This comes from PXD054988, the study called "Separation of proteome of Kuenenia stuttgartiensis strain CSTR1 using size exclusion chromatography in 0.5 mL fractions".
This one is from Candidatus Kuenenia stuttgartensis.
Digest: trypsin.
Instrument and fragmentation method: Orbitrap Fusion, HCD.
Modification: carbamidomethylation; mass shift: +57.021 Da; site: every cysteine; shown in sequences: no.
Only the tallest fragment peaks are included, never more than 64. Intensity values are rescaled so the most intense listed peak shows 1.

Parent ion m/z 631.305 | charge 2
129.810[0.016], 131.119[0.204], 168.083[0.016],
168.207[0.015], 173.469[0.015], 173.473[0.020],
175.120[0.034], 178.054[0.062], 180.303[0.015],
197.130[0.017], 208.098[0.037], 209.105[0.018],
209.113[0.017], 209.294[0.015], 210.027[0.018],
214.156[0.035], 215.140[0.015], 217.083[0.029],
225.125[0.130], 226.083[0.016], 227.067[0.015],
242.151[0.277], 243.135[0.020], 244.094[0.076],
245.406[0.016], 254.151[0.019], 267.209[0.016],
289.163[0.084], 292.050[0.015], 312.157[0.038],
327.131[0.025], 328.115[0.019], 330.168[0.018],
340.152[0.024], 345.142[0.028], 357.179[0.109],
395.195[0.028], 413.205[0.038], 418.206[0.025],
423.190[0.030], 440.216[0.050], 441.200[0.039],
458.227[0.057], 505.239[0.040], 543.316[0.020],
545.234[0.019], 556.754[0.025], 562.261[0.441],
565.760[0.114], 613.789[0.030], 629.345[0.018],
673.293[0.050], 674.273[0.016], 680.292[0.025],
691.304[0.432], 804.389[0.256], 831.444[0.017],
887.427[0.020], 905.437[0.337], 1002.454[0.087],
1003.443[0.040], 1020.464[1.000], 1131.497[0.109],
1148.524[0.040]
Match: LQDTLEGSENR, high
PTMs: none; Monoisotopic mass: 1260.5946 Da; Intensity explained: 84%; Taxon: Kuenenia stuttgartiensis
Peak assignments:
y9: 1020.46
y5: 562.26
y6: 691.30
y8: 905.44
b2: 242.15
y7: 804.39
b2-NH3: 225.13
y10-H2O²⁺: 565.76
b3: 357.18
y10-NH3: 1131.50
y9-H2O: 1002.45
y2: 289.16
int. QD: 244.09
b4: 458.23
b4-H2O: 440.22
y6-H2O: 673.29
y4: 505.24
y9-NH3: 1003.44
y10: 1148.52
b4-NH3: 441.20
int. DTL-H2O: 312.16
a2: 214.16
y1: 175.12
int. DT: 217.08
int. QDT: 345.14
y3: 418.21
int. QDT-H2O: 327.13
b3-NH3: 340.15
y8-H2O: 887.43
int. LE: 243.14
y5-NH3: 545.23
int. DTL: 330.17
int. TL-H2O: 197.13
y6-NH3: 674.27
int. TL: 215.14